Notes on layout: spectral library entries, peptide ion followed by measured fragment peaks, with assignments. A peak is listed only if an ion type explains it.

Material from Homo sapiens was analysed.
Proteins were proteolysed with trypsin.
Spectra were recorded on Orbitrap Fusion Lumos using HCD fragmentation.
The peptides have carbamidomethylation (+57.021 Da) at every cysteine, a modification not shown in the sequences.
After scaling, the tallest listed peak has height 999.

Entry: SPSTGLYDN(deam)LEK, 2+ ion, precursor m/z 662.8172
(1140.5306) 912 = y10+
(1053.5018) 445 = y9+
(952.4557) 999 = y8+
(895.4341) 342 = y7+
(782.3512) 575 = y6+
(619.2947) 637 = y5+
(543.2751) 160 = b6+
(430.1905) 125 = b5+
(355.1570) 213 = b4-H2O+
(272.1227) 140 = b3+
(185.0906) 483 = b2+
(157.0959) 568 = a2+
(147.1117) 144 = y1+
ID confidence: 0.90